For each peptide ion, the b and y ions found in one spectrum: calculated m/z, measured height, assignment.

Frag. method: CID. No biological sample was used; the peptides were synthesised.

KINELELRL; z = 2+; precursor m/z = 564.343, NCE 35
242.186 5 b2
243.140 1 b4^2
288.203 10 y2
322.211 1 y5^2
356.229 2 b3
364.203 1 b6^2
401.287 75 y3
420.745 1 b7^2
443.753 1 y7^2
485.272 9 b4
498.795 43 b8^2
500.295 4 y8^2
530.330 24 y4
598.356 5 b5
643.414 34 y5
727.398 35 b6
772.456 20 y6
840.483 6 b7
886.499 100 y7
996.584 1 b8
999.583 54 y8

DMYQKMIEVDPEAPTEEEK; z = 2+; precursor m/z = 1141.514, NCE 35
405.198 1 y3
410.138 1 b3
515.240 1 y9^2
534.241 1 y4
538.197 2 b4
622.288 1 y11^2
627.281 1 b10^2
635.288 1 y5
666.292 2 b5
675.807 1 b11^2
732.341 15 y6
740.328 1 b12^2
743.351 1 y13^2
775.847 1 b13^2
797.332 8 b6
803.378 10 y7
824.373 1 b14^2
872.919 2 y15^2
874.897 1 b15^2
910.416 10 b7
932.421 1 y8
936.948 1 y16^2
939.418 1 b16^2
1018.480 3 y17^2
1029.474 100 y9
1039.459 7 b8
1068.461 1 b18^2
1084.000 10 y18^2
1138.527 1 b9
1144.500 1 y10
1243.569 10 y11
1253.554 50 b10
1350.607 1 b11
1372.611 15 y12
1479.649 4 b12
1485.696 9 y13
1550.687 8 b13
1616.736 9 y14
1647.739 1 b14
1744.831 2 y15
1748.787 1 b15
1872.890 1 y16
1877.830 1 b16

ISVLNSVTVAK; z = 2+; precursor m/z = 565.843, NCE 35
201.123 14 b2
218.150 9 y2
259.171 1 y5^2
300.192 17 b3
317.218 9 y3
359.708 1 y7^2
413.276 18 b4
416.250 1 y8^2
418.266 22 y4
465.785 33 y9^2
509.301 9 y10^2
517.334 15 y5
527.319 7 b5
604.366 28 y6
614.351 2 b6
713.419 4 b7
718.409 100 y7
814.467 6 b8
831.493 86 y8
913.535 5 b9
930.562 67 y9
984.572 5 b10
1017.594 24 y10

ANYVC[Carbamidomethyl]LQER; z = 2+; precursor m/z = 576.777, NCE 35
175.119 2 y1
186.087 8 b2
273.156 1 y4^2
304.162 14 y2
349.151 36 b3
353.171 1 y5^2
402.705 2 y6^2
432.220 19 y3
448.219 26 b4
484.237 32 y7^2
541.258 5 y8^2
545.304 20 y4
608.250 5 b5
705.335 100 y5
721.334 8 b6
804.403 49 y6
849.392 5 b7
967.467 27 y7
978.435 3 b8
1081.510 1 y8

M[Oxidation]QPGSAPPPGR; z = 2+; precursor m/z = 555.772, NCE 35
175.119 1 y1
232.140 1 y2
262.153 1 y5^2
276.101 33 b2
329.193 3 y3
341.188 1 y7^2
373.154 1 b3
418.225 14 y9^2
426.246 6 y4
430.175 2 b4
482.254 1 y10^2
517.208 5 b5
523.299 70 y5
588.245 31 b6
594.336 9 y6
681.368 3 y7
685.297 3 b7
738.389 2 y8
782.350 2 b8
835.442 100 y9
879.403 1 b9
936.424 1 b10
963.501 1 y10

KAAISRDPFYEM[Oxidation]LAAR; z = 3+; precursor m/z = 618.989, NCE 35
175.119 1 y1
200.139 1 b2
236.150 1 b5^2
246.156 1 y2
271.176 1 b3
289.160 1 y5^2
314.200 1 b6^2
317.193 2 y3
353.681 1 y6^2
371.714 8 b7^2
384.261 2 b4
420.240 1 b8^2
430.277 3 y4
435.213 2 y7^2
471.293 3 b5
493.775 4 b9^2
508.747 1 y8^2
557.273 8 y9^2
575.306 7 b10^2
577.313 6 y5
627.394 1 b6
639.828 2 b11^2
692.838 1 y11^2
706.355 5 y6
713.345 2 b12^2
736.354 17 y12^2
742.421 9 b7
769.887 1 b13^2
792.896 15 y13^2
805.406 4 b14^2
828.414 57 y14^2
839.473 1 b8
840.924 1 b15^2
863.933 100 y15^2
869.419 10 y7
986.542 1 b9
1016.487 1 y8
1113.540 9 y9
1149.605 1 b10
1228.567 1 y10
1278.648 1 b11
1471.700 1 y12
1609.804 1 b14

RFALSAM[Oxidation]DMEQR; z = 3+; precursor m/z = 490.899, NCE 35
175.119 12 y1
188.111 1 b3^2
216.614 1 y3^2
282.134 8 y4^2
288.169 4 b5^2
303.178 21 y2
304.177 6 b2
323.687 12 b6^2
339.647 11 y5^2
375.214 5 b3
397.205 76 b7^2
413.165 70 y6^2
432.220 57 y3
448.684 21 y7^2
454.718 43 b8^2
488.298 1 b4
520.239 30 b9^2
548.742 1 y9^2
563.261 24 y4
575.330 18 b5
584.260 2 y10^2
584.760 14 b10^2
646.367 42 b6
648.789 21 b11^2
657.794 2 y11^2
678.288 100 y5
793.403 7 b7
825.323 17 y6
896.360 1 y7
908.429 10 b8
983.392 1 y8
1039.470 1 b9
1168.513 1 b10

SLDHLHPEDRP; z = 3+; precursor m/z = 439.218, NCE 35
201.123 6 b2
227.108 1 b4^2
258.624 1 y4^2
272.172 3 y2
307.151 67 y5^2
316.150 2 b3
352.180 10 b6^2
375.680 3 y6^2
387.199 5 y3
400.706 3 b7^2
432.222 6 y7^2
453.209 2 b4
465.227 1 b8^2
500.752 20 y8^2
516.241 6 y4
522.741 2 b9^2
558.265 100 y9^2
566.293 3 b5
600.791 1 b10^2
613.294 15 y5
703.352 18 b6
750.353 4 y6
800.405 1 b7
863.437 1 y7
1000.496 1 y8
1044.474 1 b9

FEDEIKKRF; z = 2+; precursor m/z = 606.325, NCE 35
277.118 18 b2
322.187 13 y2
346.234 6 y5^2
392.145 16 b3
410.756 12 y6^2
445.735 2 b7^2
450.282 35 y3
468.269 77 y7^2
521.188 19 b4
523.785 54 b8^2
532.790 100 y8^2
578.377 44 y4
634.272 6 b5
691.461 22 y5
762.367 1 b6
820.504 13 y6
890.462 2 b7
935.531 34 y7
1046.563 1 b8
1064.573 2 y8

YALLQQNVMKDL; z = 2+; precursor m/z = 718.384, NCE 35
235.108 10 b2
247.129 5 y2
348.192 14 b3
360.191 1 y6^2
375.224 31 y3
424.221 1 y7^2
461.276 8 b4
488.250 4 y8^2
506.264 25 y4
544.792 4 y9^2
589.334 11 b5
595.324 10 b10^2
601.334 24 y10^2
605.333 13 y5
652.837 100 b11^2
719.376 1 y6
831.436 7 b7
847.434 13 y7
930.504 23 b8
975.493 23 y8
1061.545 44 b9
1088.577 17 y9
1189.640 11 b10
1201.661 8 y10
1272.698 1 y11
1304.667 4 b11

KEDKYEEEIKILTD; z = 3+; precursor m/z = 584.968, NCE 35
187.090 2 b3^2
235.092 36 y2
251.137 1 b4^2
258.145 3 b2
295.181 1 y5^2
332.669 1 b5^2
348.177 6 y3
351.723 2 y6^2
373.172 11 b3
397.190 8 b6^2
416.245 1 y7^2
461.711 13 b7^2
480.766 2 y8^2
501.267 18 b4
526.233 35 b8^2
545.287 1 y9^2
582.775 1 b9^2
589.356 24 y5
626.819 2 y10^2
646.822 19 b10^2
664.330 8 b5
690.866 15 y11^2
702.440 43 y6
703.364 67 b11^2
748.380 41 y12^2
759.906 78 b12^2
793.373 16 b6
810.430 100 b13^2
812.901 87 y13^2
831.482 26 y7
922.415 6 b7
960.525 16 y8
1051.458 5 b8
1089.567 4 y9
1164.542 16 b9
1252.631 2 y10
1292.637 1 b10
1380.726 1 y11
1405.721 1 b11
1495.753 1 y12

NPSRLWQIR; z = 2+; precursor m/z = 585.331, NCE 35
175.119 26 y1
212.103 6 b2
228.122 4 b4^2
288.203 18 y2
299.135 3 b3
358.216 5 y5^2
377.703 6 b6^2
416.262 45 y3
436.267 10 y6^2
441.733 24 b7^2
455.236 25 b4
479.783 21 y7^2
498.275 14 b8^2
528.309 35 y8^2
568.320 100 b5
602.341 43 y4
715.425 58 y5
754.399 26 b6
871.526 1 y6
882.458 50 b7
958.558 1 y7
995.542 70 b8
1055.611 1 y8

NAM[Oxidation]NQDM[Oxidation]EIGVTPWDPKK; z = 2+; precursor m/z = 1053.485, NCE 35
333.123 1 b3
372.261 55 y3
447.166 4 b4
487.287 7 y4
514.282 1 y9^2
570.824 1 y10^2
575.224 6 b5
635.346 1 y11^2
673.367 6 y5
690.251 21 b6
708.863 2 y12^2
766.377 1 y13^2
770.420 98 y6
830.406 5 y14^2
837.287 3 b7
871.467 100 y7
887.427 16 y15^2
960.945 28 y16^2
966.329 20 b8
970.536 15 y8
980.432 17 b17^2
996.464 18 y17^2
1027.557 84 y9
1079.413 29 b9
1136.435 7 b10
1140.641 32 y10
1235.503 34 b11
1269.684 7 y11
1336.551 42 b12
1416.719 62 y12
1531.746 25 y13
1619.683 11 b14
1659.805 3 y14
1734.710 71 b15
1773.848 7 y15